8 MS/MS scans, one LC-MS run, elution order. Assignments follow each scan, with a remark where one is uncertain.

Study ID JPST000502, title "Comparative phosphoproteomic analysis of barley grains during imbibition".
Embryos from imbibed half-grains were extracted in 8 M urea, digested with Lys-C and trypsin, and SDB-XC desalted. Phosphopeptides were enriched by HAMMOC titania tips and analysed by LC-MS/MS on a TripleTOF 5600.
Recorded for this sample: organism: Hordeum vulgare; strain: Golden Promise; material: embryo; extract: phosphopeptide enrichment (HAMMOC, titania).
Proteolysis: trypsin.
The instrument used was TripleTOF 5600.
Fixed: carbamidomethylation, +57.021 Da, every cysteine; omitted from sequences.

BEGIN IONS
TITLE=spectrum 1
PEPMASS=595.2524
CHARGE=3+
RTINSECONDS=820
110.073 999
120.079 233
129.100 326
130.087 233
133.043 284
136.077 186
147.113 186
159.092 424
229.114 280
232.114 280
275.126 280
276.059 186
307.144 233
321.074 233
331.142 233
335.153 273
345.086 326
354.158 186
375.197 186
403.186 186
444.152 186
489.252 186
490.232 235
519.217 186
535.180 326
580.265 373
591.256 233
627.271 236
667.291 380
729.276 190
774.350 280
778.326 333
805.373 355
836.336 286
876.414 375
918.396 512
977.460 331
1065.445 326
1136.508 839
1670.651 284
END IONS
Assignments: 147.113 -> y(1)+ +K, 307.144 -> y(2)+ +C, 580.265 -> y(4)+ +CL, 667.291 -> y(5)+ +S, 918.396 -> y(8)+ +GGH, 1065.445 -> y(9)+ +F, 1136.508 -> y(10)+ +A, 778.326 -> y(13)++ +CCV, 519.217 -> y(13)+++, 1670.651 -> y(14)+ +D, 229.114 -> b(2)+ +ID, 130.087 -> y(1)-NH3+, 331.142 -> CVA internal, 110.073 -> immonium H, 120.079 -> immonium F, 133.043 -> immonium C(cam)
Interpretation: IDCCVAFGGHSCLCK - 0.99
Modified residues: only the fixed ones
Molecular formula: C72H114N22O23S4
Error: +2.4 ppm
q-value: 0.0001

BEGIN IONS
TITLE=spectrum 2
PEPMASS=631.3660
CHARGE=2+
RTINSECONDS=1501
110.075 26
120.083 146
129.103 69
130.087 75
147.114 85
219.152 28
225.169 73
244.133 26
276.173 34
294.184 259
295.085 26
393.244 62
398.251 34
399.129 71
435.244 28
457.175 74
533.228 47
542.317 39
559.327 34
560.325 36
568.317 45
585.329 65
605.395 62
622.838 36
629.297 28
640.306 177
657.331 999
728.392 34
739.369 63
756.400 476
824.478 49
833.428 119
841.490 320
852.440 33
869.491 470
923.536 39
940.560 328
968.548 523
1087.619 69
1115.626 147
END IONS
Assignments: 147.114 -> y(1)+ +K, 294.184 -> y(2)+ +F, 393.244 -> y(3)+ +V, 605.395 -> y(5)+ +VL, 398.251 -> b(3)+ +RIQ, 657.331 -> b(6)+ +SGD, 756.400 -> b(7)+ +V, 869.491 -> b(8)+ +L, 435.244 -> b(8)++, 968.548 -> b(9)+ +V, 1115.626 -> b(10)+ +F, 129.103 -> y(1)-H2O+, 130.087 -> y(1)-NH3+, 276.173 -> y(2)-H2O+, 1087.619 -> y(10)-H2O+, 640.306 -> b(6)-NH3+, 739.369 -> b(7)-NH3+, 841.490 -> a(8)+, 940.560 -> a(9)+, 120.083 -> immonium F
Interpretation: RIQSGDVLVFK - 0.99
Modified residues: none
Molecular formula: C57H96N16O16
Error: -1.2 ppm
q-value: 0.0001

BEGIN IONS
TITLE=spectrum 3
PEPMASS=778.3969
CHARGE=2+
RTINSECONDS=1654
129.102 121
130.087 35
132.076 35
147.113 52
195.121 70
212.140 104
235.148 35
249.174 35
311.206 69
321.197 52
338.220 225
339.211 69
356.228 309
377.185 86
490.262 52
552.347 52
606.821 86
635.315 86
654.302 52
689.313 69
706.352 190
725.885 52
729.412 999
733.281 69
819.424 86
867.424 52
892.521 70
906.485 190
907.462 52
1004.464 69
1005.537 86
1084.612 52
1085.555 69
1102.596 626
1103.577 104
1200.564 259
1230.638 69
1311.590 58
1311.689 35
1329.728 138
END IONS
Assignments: 147.113 -> y(1)+ +K, 733.281 -> y(6)+, 1004.464 -> y(9)+ +SLA, 1200.564 -> y(11)+ +PV, 356.228 -> b(3)+ +KVQ, 552.347 -> b(5)+ +PV, 129.102 -> y(1)-H2O+, 130.087 -> y(1)-NH3+, 635.315 -> y(6)-H3PO4+, 706.352 -> y(7)-H3PO4+, 819.424 -> y(8)-H3PO4+, 906.485 -> y(9)-H3PO4+, 1005.537 -> y(10)-H3PO4+, 1102.596 -> y(11)-H3PO4+, 1230.638 -> y(12)-H3PO4+, 1311.590 -> y(12)-NH3+, 1329.728 -> y(13)-H3PO4+, 338.220 -> b(3)-H2O+, 892.521 -> b(9)-H3PO4+, 1311.689 -> b(13)-H3PO4+, 729.412 -> prec-H3PO4++
Interpretation: KVQPVSLAS(ph)FNSAK - 0.75; else KVQPVSLASFNS(ph)AK - 0.25
The fragments leave the site open.

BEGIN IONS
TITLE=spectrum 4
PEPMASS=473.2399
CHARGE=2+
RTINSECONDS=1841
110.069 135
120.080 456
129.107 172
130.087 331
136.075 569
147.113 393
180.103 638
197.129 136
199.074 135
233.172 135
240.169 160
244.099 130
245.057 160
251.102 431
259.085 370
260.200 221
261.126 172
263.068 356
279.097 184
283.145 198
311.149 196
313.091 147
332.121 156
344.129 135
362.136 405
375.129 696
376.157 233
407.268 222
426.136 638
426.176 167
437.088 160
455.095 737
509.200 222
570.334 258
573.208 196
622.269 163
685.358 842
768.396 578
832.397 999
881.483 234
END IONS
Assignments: 147.113 -> y(1)+ +K, 260.200 -> y(2)+ +I, 407.268 -> y(3)+ +F, 570.334 -> y(4)+ +Y, 685.358 -> y(5)+ +D, 832.397 -> y(6)+ +M(ox), 261.126 -> b(2)+ +IM(ox), 376.157 -> b(3)+ +D, 130.087 -> y(1)-NH3+, 768.396 -> y(6)-CH4SO+, 197.129 -> b(2)-CH4SO+, 426.136 -> M(ox)DY internal, 573.208 -> M(ox)DYF internal, 120.080 -> immonium F, 136.075 -> immonium Y
Interpretation: IM(ox)DYFIK - 0.85; else LM(ox)DYFIK - 0.15
The sequence fits with Ile and with Leu.
Modified residues: oxidation on M2
Molecular formula: C45H68N8O12S
Error: -2.6 ppm

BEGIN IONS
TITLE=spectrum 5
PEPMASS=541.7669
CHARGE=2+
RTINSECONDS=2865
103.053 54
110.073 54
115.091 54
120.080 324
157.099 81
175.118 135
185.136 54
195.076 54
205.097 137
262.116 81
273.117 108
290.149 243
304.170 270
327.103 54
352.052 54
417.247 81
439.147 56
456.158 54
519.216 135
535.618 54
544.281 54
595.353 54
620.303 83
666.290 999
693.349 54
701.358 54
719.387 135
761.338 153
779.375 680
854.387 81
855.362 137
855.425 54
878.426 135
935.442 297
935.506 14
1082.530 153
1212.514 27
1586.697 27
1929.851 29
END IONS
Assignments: 175.118 -> y(1)+ +R, 290.149 -> y(2)+ +D, 519.216 -> y(4)+ +ND, 666.290 -> y(5)+ +F, 779.375 -> y(6)+ +I, 878.426 -> y(7)+ +V, 935.442 -> y(8)+ +G, 205.097 -> b(2)+ +FG, 304.170 -> b(3)+ +V, 417.247 -> b(4)+ +I, 273.117 -> y(2)-NH3+, 1082.530 -> prec+, 157.099 -> GV internal, 120.080 -> immonium F
Interpretation: FGVIFNDDR - 0.50; else FGVLFNDDR - 0.50
The sequence fits with Ile and with Leu.

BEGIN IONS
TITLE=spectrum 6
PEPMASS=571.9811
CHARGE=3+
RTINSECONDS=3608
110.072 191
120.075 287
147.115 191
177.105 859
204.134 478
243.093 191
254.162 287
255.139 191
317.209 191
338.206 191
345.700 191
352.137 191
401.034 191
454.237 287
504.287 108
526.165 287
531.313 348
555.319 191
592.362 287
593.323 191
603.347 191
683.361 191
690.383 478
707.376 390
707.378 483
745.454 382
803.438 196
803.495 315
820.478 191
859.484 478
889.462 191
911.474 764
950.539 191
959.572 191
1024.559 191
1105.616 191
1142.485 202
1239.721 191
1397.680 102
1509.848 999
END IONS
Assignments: 147.115 -> y(1)+ +K, 204.134 -> y(2)+ +G, 603.347 -> y(6)+, 690.383 -> y(7)+ +S, 1509.848 -> y(14)+, 683.361 -> b(6)+, 911.474 -> b(8)+ +LD, 1024.559 -> b(9)+ +I, 177.105 -> a(2)+, 592.362 -> PRPQL internal
Interpretation: GFPRPQLDISATNIGK - 0.90
Modified residues: none
Molecular formula: C76H124N22O23
Error: +0.3 ppm
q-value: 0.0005

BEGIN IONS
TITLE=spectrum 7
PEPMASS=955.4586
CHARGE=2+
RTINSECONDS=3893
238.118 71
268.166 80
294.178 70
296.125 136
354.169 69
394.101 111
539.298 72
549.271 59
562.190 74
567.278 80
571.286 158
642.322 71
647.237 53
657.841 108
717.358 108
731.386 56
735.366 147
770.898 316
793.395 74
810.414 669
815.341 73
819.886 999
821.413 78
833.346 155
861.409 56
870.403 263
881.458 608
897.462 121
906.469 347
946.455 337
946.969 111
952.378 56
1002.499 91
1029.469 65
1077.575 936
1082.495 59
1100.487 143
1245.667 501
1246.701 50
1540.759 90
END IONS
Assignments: 294.178 -> y(2)+ +FK, 571.286 -> y(4)+ +NY, 642.322 -> y(5)+ +A, 810.414 -> y(7)+ +PA, 881.458 -> y(8)+ +A, 1077.575 -> y(10)+ +PV, 539.298 -> y(10)++, 1245.667 -> y(12)+ +PA, 819.886 -> y(15)++ +PES(ph), 870.403 -> y(16)++ +T, 833.346 -> b(8)+, 1029.469 -> b(10)+ +PV, 1100.487 -> b(11)+ +A, 793.395 -> y(7)-NH3+, 657.841 -> y(13)-H3PO4++, 1540.759 -> y(15)-H3PO4+, 770.898 -> y(15)-H3PO4++, 821.413 -> y(16)-H3PO4++, 861.409 -> y(16)-H2O++, 567.278 -> b(6)-H3PO4+, 647.237 -> b(6)-H2O+, 735.366 -> b(8)-H3PO4+, 815.341 -> b(8)-H2O+, 1082.495 -> b(11)-H2O+, 906.469 -> prec-H3PO4++, 946.455 -> prec-H2O++, 268.166 -> APV internal, 394.101 -> PES(ph) internal, 562.190 -> PES(ph)PA internal
Interpretation: VATPES(ph)PAPVAPAANYFK - 0.99
Modified residues: phosphorylation on S6
Molecular formula: C85H129N20O28P
Error: +0.2 ppm

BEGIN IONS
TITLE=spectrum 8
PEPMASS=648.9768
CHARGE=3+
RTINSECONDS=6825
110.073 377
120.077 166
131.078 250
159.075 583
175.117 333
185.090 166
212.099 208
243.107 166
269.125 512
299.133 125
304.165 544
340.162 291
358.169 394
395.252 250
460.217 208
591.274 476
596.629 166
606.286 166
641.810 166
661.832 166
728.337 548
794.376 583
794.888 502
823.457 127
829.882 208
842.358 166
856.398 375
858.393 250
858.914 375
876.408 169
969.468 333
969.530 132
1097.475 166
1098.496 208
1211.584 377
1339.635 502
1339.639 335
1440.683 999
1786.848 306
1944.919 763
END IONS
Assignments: 175.117 -> y(1)+ +R, 304.165 -> y(2)+ +E, 591.274 -> y(5)+ +GTE, 728.337 -> y(6)+ +H, 856.398 -> y(7)+ +Q, 969.468 -> y(8)+ +L, 1211.584 -> y(11)+ +GGQ, 641.810 -> y(12)++ +A, 1339.635 -> y(13)+ +G, 1440.683 -> y(14)+ +T, 794.376 -> y(15)++ +F, 829.882 -> y(16)++ +A, 858.393 -> y(17)++ +G, 1786.848 -> y(18)+ +A, 159.075 -> b(2)+ +SA, 358.169 -> b(5)+ +AGA, 606.286 -> b(7)+ +FT, 212.099 -> b(3)-H2O+, 269.125 -> b(4)-H2O+, 340.162 -> b(5)-H2O+, 1944.919 -> prec+, 243.107 -> GGQ internal, 110.073 -> immonium H
Interpretation: SAAGAFTGAGGQLQHGTEER - 0.99
Modified residues: none
Molecular formula: C80H125N27O30
Error: +0.0 ppm
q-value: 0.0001